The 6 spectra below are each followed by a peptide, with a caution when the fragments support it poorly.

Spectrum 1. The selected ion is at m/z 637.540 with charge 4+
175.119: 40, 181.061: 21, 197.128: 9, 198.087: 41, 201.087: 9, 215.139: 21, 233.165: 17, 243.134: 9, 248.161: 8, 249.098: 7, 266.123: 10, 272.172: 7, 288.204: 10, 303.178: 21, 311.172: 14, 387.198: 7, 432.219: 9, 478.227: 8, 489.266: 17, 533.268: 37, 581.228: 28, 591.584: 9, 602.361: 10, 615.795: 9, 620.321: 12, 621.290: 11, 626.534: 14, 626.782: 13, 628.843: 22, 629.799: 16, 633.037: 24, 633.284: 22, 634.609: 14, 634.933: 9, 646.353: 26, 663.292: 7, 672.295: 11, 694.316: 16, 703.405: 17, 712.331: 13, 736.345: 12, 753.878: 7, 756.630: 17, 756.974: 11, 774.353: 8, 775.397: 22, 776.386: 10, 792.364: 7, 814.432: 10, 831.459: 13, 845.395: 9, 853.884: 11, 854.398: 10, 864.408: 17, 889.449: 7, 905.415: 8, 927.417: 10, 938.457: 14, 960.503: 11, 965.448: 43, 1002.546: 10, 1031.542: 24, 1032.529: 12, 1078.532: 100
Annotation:
b3^2 198.087
y1 175.119
y4 533.268
b5 581.228
y5 646.353
parent-H2O^4 633.037
parent-NH3^4 633.284
y6 775.397
y2 303.178
b6 694.316
y7 938.457
y13^2 853.884
b16^3 672.295
y14^2 927.417
b2 266.123
y3 432.219
b14^3 591.584
b2-NH3 249.098
Candidate: HQEGEIFDTEKEKYEITEQR, carrying a calcium ion in place of two protons (+37.947 Da) at an undetermined site - 0.90
Species: Homo sapiens

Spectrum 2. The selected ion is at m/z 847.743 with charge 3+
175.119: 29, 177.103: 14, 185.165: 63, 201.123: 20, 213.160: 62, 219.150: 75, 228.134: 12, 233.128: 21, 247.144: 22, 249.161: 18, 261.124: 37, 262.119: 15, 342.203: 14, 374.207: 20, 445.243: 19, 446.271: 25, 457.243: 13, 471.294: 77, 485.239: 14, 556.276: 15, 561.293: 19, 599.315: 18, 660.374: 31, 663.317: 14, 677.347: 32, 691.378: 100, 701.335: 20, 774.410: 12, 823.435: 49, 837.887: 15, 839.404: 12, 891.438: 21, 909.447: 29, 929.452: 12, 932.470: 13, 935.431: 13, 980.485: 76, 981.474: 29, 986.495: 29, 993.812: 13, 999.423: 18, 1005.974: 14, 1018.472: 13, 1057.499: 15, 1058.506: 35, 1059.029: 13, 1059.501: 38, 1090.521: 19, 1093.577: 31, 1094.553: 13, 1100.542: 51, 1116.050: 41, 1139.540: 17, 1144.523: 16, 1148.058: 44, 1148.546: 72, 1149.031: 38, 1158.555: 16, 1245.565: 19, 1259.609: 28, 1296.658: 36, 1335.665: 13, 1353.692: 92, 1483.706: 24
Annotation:
a2 219.150
y9 1100.542
y7 823.435
y20^2 1148.058
y11 1296.658
y6 660.374
y1 175.119
y8 986.495
y4 446.271
b2 247.144
b11 1245.565
y19^2 1090.521
y5 561.293
y20-NH3^2 1139.540
y8-NH3^2 485.239
b8 929.452
Candidate: FVDGLM(+15.99)IHSGD(+57.02)PVNYYVDTAVR - 0.20; FVDGLM(+15.99)IH(+57.02)SGDPVNYYVDTAVR - 0.15

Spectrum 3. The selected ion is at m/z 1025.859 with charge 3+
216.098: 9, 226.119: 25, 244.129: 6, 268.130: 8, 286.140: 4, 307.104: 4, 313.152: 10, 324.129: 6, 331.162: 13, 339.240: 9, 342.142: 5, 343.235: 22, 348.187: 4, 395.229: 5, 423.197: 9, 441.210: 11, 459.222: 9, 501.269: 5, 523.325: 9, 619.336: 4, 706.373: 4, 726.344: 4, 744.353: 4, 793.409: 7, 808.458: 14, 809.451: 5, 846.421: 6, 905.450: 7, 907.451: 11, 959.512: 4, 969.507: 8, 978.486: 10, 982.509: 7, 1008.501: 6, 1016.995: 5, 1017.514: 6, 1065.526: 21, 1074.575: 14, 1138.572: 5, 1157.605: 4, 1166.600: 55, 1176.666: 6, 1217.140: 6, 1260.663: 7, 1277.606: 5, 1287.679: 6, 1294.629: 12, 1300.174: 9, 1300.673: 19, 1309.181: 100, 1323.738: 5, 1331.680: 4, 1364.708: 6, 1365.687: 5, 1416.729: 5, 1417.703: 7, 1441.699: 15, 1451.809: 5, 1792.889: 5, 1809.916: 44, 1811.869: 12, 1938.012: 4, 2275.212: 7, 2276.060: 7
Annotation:
y25^2 1309.181
y22^2 1166.600
y17 1809.916
b3-H2O 226.119
y3 343.235
y10 1065.526
y25-NH3^2 1300.673
y13 1441.699
b4 331.162
y12 1294.629
b5-H2O 441.210
y8 907.451
y9 978.486
b4-H2O 313.152
y25-H2O^2 1300.174
b5 459.222
SQ internal 216.098
PST-H2O internal 268.130
y18^2 969.507
y7 793.409
y17^2 905.450
y23^2 1217.140
b3 244.129
y12-NH3 1277.606
y27^2 1416.729
y17-NH3 1792.889
y22-H2O^2 1157.605
b8-H2O 726.344
y6 706.373
y5 619.336
PST internal 286.140
b8 744.353
y18 1938.012
Candidate: GSVSQPSTPSP(+15.99)PKPTGIFQTSANSSFEPVK - 0.15; GSVSQPSTP(+15.99)SPPKPTGIFQTSANSSFEPVK - 0.15; GSVSQPSTPSPP(+15.99)KPTGIFQTSANSSFEPVK - 0.15

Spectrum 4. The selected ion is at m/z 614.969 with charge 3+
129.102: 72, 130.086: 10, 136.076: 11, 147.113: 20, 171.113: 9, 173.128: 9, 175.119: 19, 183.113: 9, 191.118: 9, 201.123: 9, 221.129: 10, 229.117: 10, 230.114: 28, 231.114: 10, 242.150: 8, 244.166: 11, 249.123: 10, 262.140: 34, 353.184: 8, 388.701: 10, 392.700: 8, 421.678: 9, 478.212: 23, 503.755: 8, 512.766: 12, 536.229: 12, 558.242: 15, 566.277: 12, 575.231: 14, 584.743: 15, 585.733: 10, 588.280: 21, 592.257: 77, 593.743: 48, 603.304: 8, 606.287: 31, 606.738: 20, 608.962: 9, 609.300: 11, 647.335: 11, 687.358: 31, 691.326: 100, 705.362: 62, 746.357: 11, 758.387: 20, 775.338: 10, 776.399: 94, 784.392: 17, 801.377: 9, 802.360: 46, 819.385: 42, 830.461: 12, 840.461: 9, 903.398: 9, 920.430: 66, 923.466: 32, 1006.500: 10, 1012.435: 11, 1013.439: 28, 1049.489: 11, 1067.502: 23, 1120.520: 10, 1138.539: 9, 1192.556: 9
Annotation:
y6 691.326
b7 776.399
y5 592.257
y1-H2O 129.102
y8 920.430
b6 705.362
y7-NH3 802.360
y7 819.385
y2 262.140
b8 923.466
b5 606.287
TQ internal 230.114
y9 1067.502
y4 478.212
b5-H2O 588.280
y1 147.113
b7-H2O 758.387
y5-NH3 575.231
b9^2 512.766
y9-H2O 1049.489
parent-NH3^3 609.300
b2 244.166
FT-H2O internal 231.114
y1-NH3 130.086
b9-H2O 1006.500
y10-H2O 1120.520
b7^2 388.701
FT internal 249.123
FT-CO internal 221.129
TV-CO internal 173.128
parent-H2O^3 608.962
TV internal 201.123
VA internal 171.113
y10 1138.539
y8-NH3 903.398
TV-H2O internal 183.113
y7-H2O 801.377
b9-H2O^2 503.755
b6^2 353.184
Candidate: K(+14.02)TC(+57.02)TTVAFTQVNSEDK - 0.70

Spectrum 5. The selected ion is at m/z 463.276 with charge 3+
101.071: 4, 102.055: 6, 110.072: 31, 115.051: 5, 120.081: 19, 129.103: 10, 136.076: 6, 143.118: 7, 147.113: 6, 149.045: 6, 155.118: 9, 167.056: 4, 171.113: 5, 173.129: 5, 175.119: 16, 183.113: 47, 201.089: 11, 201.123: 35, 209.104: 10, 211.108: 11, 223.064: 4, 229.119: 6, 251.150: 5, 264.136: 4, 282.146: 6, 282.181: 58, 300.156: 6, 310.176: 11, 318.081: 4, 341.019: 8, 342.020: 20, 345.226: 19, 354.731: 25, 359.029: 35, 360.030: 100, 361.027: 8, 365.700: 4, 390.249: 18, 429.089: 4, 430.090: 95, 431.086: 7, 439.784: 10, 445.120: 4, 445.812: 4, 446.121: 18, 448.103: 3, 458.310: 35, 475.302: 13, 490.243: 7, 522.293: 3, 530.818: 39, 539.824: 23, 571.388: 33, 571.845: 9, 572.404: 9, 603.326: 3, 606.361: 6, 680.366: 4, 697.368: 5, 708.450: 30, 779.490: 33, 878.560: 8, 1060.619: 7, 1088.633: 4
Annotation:
a3 282.181
a2 183.113
y10-H2O^2 530.818
y4 458.310
VE-CO internal 201.123
y7 779.490
y5 571.388
immonium H 110.072
y6 708.450
y6^2 354.731
y10^2 539.824
y3 345.226
y7^2 390.249
y1 175.119
y9^2 475.302
b3 310.176
EA internal 201.089
b2 211.108
y8^2 439.784
AH internal 209.104
y8 878.560
AV-CO internal 143.118
y10-H2O 1060.619
VEA-H2O internal 282.146
VEA internal 300.156
immonium E 102.055
VE internal 229.119
AV internal 171.113
HI internal 251.150
b7 680.366
Candidate: D(-18.01)LVEAVAHILGIR - 0.55; DLVE(-18.01)AVAHILGIR - 0.30
Species: Homo sapiens

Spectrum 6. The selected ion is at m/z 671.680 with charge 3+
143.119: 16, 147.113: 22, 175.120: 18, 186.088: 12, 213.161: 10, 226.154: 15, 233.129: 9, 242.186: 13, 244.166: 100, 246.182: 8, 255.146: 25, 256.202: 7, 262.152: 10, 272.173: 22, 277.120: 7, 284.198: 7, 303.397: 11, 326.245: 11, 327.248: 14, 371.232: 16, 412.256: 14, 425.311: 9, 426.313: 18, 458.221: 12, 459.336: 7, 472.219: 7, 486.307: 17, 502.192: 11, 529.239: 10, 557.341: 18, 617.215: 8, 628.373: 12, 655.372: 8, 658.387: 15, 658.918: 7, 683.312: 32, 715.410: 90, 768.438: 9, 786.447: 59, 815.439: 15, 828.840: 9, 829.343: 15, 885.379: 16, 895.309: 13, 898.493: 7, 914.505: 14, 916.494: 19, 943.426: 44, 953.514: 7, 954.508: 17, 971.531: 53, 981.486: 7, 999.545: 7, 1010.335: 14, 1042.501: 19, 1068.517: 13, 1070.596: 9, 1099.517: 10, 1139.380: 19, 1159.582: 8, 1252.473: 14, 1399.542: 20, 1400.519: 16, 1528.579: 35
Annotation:
y7 715.410
y8 786.447
y10 971.531
b10 943.426
b8 683.312
y2-NH3 255.146
y2 272.173
b11 1042.501
y1 175.120
y5 557.341
y10-NH3 954.508
y4 486.307
y6 658.387
y9 914.505
GQ internal 186.088
b6 529.239
b12 1099.517
y11 1070.596
y8-H2O 768.438
y10-H2O 953.514
b5 472.219
Candidate: KN(+0.98)GNGGPGPYVGQAGTATLPR - 0.55; KNGN(+0.98)GGPGPYVGQAGTATLPR - 0.40
Species: Homo sapiens

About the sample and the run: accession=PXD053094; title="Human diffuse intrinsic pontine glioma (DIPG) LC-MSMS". Sampled organism(s): Homo sapiens. Sample details: material: anti-Flag immunoprecipitate from whole-cell lysate; extract: Flag affinity pull-down, SDS-PAGE gel bands. The protein sample was treated with trypsin for digestion. Spectra were acquired by HCD fragmentation; the instrument was Q Exactive HF.